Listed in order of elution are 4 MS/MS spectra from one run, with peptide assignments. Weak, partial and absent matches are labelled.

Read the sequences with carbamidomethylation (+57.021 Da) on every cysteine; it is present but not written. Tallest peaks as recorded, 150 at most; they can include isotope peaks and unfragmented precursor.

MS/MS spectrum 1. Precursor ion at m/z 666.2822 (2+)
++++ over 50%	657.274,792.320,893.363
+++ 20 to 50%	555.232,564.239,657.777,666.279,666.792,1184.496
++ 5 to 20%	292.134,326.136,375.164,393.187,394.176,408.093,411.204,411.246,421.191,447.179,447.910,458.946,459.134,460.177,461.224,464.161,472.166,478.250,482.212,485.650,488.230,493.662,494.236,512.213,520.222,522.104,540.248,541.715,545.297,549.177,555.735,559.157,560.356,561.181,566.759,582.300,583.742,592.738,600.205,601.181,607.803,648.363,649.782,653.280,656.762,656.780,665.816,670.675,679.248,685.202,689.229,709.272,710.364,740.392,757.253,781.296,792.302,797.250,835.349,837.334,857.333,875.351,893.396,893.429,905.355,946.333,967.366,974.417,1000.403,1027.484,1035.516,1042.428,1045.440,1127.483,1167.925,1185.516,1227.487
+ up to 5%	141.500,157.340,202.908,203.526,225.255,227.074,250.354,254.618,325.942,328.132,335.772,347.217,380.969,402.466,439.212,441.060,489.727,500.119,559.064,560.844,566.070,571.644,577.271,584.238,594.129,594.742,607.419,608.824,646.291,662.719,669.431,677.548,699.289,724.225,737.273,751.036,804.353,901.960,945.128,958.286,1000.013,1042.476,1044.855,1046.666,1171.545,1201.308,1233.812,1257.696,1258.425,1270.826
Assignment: FGSFTY(+79.97)ATTEK
Confidence in the match: very high
Could also be: n/a
PTMs: phosphorylation on Y6
Chemical formula: C58H83N12O22P
Calculated mass: 1330.5482 Da
Species: Homo sapiens
Peaks accounted for: {"292.13": "b3", "421.19": "b4-H2O", "447.18": "y7²⁺", "461.22": "y4-NH3", "478.25": "y4", "512.21": "y8-NH3²⁺", "540.25": "b5", "555.23": "y9-H2O²⁺", "555.74": "y9-H2O²⁺ isotope", "564.24": "y9²⁺", "583.74": "y10-H2O²⁺", "584.24": "y10-H2O²⁺ isotope", "592.74": "y10²⁺", "657.27": "prec-H2O²⁺", "657.78": "prec-H2O²⁺ isotope", "666.28": "prec²⁺", "792.32": "y6", "875.35": "y7-H2O", "893.36": "y7", "1127.48": "y9", "1184.50": "y10"}

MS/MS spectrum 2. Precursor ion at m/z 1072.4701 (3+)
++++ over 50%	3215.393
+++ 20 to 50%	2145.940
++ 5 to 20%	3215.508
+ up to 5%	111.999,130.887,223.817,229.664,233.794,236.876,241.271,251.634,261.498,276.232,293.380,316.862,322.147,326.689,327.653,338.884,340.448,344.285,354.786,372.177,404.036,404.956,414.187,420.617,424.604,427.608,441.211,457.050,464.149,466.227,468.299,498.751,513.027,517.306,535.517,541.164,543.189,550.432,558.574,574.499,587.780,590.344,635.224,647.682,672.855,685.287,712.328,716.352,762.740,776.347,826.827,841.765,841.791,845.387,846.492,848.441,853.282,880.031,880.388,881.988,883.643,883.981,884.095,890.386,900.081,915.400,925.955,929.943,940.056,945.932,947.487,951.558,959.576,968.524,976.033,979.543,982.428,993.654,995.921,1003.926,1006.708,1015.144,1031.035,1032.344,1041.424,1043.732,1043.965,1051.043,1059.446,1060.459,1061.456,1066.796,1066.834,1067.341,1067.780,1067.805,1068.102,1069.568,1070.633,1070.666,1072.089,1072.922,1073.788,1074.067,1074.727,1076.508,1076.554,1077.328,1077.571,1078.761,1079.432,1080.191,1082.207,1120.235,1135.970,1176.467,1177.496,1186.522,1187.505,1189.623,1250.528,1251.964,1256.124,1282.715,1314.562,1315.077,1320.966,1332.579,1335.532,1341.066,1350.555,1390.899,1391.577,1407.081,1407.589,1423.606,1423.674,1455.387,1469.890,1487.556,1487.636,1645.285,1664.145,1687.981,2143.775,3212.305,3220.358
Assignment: EIEESKEPGVEDTEWSNTQT(+79.97)EEAIQTR
Confidence in the match: very low
Could also be: EIEESKEPGVEDTEWS(+79.97)NTQTEEAIQTR [very low]; EIEESKEPGVEDTEWSNT(+79.97)QTEEAIQTR [very low]; EIEESKEPGVEDT(+79.97)EWSNTQTEEAIQTR [very low]
The doubt is over which residue is modified.
Peaks accounted for (first sequence): {"372.18": "b3", "414.19": "b7-H2O²⁺", "517.31": "y4", "716.35": "b6", "845.39": "b7", "945.93": "y16-H3PO4²⁺", "982.43": "b9-NH3", "1059.45": "y17²⁺", "1066.80": "prec-NH3³⁺", "1176.47": "b20-H2O²⁺", "1177.50": "y20-NH3²⁺", "1250.53": "y21²⁺", "1314.56": "y22²⁺", "1341.07": "b23-H2O²⁺", "3215.39": "prec"}

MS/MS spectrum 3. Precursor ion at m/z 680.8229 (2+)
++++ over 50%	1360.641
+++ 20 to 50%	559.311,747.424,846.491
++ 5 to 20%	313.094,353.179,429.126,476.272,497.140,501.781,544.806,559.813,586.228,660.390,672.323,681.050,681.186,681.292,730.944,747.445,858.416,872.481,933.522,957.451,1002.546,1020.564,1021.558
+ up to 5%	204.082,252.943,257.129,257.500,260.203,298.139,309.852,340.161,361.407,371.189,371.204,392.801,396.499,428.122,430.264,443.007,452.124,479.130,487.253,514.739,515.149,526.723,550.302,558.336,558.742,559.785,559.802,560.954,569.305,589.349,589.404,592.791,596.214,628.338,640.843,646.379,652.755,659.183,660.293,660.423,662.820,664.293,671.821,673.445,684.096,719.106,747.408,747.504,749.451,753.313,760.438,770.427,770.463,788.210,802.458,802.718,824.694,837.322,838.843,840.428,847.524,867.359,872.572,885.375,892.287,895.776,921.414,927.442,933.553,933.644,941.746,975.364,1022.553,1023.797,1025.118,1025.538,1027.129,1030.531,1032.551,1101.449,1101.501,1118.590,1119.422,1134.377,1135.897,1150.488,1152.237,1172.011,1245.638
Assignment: Y(+79.97)PSSVSAITDIK
Confidence in the match: very high
Could also be: n/a
PTMs: phosphorylation on Y1
Chemical formula: C57H94N13O23P
Calculated mass: 1359.6323 Da
Species: Homo sapiens
Peaks accounted for: {"313.09": "a2", "371.19": "int. PSSV", "428.12": "b3", "476.27": "y4", "497.14": "b4-H2O", "501.78": "y10-H2O²⁺", "515.15": "b4", "550.30": "y11-H2O²⁺", "559.31": "y11²⁺", "559.81": "y11²⁺ isotope", "589.35": "y5", "596.21": "b5-H2O", "660.39": "y6", "671.82": "prec-H2O²⁺", "747.42": "y7", "846.49": "y8", "867.36": "b8-H2O", "885.38": "b8", "933.52": "y9", "1002.55": "y10-H2O", "1020.56": "y10", "1101.45": "b10", "1360.64": "prec"}

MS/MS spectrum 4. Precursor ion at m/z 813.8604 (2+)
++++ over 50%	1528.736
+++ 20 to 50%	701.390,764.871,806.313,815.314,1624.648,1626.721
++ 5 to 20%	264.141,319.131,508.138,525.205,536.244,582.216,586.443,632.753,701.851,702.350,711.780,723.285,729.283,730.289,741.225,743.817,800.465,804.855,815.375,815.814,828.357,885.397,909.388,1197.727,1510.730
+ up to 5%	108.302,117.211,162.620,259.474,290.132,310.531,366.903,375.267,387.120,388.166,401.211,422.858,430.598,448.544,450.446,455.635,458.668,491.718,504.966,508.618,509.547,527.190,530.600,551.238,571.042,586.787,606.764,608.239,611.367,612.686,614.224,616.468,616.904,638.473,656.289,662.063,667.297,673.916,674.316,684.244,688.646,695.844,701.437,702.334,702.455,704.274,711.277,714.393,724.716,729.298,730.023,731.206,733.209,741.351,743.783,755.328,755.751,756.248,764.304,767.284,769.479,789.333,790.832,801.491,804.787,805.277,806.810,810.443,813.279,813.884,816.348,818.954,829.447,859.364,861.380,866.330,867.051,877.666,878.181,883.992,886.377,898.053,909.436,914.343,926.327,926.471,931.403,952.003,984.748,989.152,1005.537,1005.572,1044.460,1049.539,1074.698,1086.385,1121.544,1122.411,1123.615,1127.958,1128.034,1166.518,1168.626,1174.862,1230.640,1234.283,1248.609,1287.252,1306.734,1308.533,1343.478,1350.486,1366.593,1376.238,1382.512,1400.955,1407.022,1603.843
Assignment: GS(+79.97)PGEDGFVPSALGTR
Confidence in the match: high
Could also be: n/a
PTMs: phosphorylation on S2
Chemical formula: C66H104N19O27P
Calculated mass: 1625.7087 Da
Species: Homo sapiens
Peaks accounted for: {"508.14": "b5", "582.22": "b7-H3PO4", "701.39": "y7", "701.85": "y14²⁺", "702.35": "y14²⁺ isotope", "729.28": "b8-H3PO4", "764.87": "prec-H3PO4²⁺", "800.47": "y8", "804.86": "prec-H2O²⁺", "828.36": "b9-H3PO4", "926.33": "b9", "1248.61": "y12"}

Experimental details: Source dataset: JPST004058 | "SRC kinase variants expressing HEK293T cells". Sample organism: Homo sapiens. HEK293T cells expressing GFP-fused SRC kinase domain variants were compared with GFP-only control cells. Phosphopeptides were enriched and analysed by phosphoproteomics to study the effects of the variants. Peptides were produced with trypsin as the protease.